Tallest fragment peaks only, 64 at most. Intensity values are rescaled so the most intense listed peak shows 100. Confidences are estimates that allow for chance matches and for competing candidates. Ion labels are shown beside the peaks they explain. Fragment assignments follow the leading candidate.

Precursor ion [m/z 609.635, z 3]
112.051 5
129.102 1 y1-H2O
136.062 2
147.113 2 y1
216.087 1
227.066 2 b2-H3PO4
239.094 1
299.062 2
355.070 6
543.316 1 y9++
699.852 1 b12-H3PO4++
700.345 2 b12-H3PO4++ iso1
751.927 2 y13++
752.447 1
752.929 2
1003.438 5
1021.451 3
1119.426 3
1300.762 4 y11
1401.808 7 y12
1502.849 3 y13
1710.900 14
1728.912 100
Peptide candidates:
* [Acetyl]-S[Phospho]DTTSKRDELIQLAK (confidence 0.90)
Mods: acetylation on the N-terminus and phosphorylation on S1; Molecular formula: C73H128N21O31P; Calculated monoisotopic mass: 1825.8823 Da; Share of listed intensity explained: 15%; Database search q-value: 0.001; Protein match: 14-3-3 domain-containing protein (A0A913XFX7); Organism: Exaiptasia diaphana; Measured neutral mass: 1825.883 Da; Residues whose order the peaks leave open: S1-D2, S5-K6, R7-A14

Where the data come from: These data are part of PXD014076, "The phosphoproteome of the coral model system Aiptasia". The origin of the sample is Exaiptasia diaphana. Conditions of this sample: material: whole anemones; extract: TiO2 phosphopeptide enrichment after high pH fractionation. Proteins were cut into peptides with trypsin. Fragment peaks have been charge-reduced to 1+ wherever their charge could be determined.